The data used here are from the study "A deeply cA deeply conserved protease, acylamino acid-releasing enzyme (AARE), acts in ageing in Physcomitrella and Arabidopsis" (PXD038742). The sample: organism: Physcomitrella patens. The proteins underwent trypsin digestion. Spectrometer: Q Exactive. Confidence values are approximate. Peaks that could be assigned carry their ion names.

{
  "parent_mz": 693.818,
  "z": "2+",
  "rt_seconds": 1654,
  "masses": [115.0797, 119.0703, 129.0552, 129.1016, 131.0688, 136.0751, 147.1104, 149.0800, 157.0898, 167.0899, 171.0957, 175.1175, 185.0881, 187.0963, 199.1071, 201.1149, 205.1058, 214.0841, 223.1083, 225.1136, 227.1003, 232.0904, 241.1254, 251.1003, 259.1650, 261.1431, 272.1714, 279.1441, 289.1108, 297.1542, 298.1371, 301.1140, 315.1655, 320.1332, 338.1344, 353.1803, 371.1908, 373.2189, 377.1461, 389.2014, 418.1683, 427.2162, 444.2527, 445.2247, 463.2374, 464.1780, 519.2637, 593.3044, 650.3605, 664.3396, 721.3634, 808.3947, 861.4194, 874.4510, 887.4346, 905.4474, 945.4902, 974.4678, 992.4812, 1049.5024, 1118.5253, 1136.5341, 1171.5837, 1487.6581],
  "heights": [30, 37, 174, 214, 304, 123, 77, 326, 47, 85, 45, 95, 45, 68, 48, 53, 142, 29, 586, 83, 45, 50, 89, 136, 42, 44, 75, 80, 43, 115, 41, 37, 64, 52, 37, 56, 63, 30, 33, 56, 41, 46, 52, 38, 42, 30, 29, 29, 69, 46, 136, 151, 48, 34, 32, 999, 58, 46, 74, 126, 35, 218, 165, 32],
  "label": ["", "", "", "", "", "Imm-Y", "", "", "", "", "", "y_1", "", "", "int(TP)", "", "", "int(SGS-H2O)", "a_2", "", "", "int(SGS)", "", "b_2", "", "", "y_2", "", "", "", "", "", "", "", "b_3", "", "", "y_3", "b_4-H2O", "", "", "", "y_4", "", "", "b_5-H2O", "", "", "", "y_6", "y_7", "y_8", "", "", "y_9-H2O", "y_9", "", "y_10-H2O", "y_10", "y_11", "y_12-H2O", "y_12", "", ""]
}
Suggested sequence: SYSGSPSGGYATPR (99%)
Calculated monoisotopic mass: 1385.6212 Da
Intensity explained: 50%
Bonds covered: 11 of 13
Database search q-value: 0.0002